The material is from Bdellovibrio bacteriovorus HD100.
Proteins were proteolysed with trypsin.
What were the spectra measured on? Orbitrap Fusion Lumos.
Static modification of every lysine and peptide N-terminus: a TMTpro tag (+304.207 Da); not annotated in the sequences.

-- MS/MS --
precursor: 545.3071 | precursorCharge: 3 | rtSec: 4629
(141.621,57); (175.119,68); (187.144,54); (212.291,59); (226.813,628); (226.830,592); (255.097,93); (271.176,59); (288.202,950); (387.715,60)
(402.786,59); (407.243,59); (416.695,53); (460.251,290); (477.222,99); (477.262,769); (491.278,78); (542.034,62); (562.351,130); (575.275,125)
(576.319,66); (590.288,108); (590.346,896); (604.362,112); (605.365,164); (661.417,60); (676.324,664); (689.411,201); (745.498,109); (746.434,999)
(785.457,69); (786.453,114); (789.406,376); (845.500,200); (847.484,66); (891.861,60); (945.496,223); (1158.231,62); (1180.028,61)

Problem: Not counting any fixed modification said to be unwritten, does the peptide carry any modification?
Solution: Nope.

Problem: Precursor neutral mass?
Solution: Multiplying (m/z − 1.00728) by 3 gives a neutral mass of 1632.899 Da.

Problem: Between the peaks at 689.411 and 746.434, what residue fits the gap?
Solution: The distance between the peaks is 57.023, which fits the residue mass of glycine (G), 57.021.

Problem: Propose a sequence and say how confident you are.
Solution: GDLVGVITDGDIR - firm, 99%

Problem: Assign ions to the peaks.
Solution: 175.119 = y1, 271.176 = y2-NH3, 288.202 = y2, 460.251 = y4, 477.262 = b2, 562.351 = a3, 575.275 = y5, 590.346 = b3, 661.417 = a4, 676.324 = y6, 689.411 = b4, 746.434 = b5, 789.406 = y7, 845.500 = b6, 945.496 = y9

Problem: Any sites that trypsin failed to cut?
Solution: It has none.

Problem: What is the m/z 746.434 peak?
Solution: m/z 746.434: b5, the first 5 residues (GDLVG), charge 1+.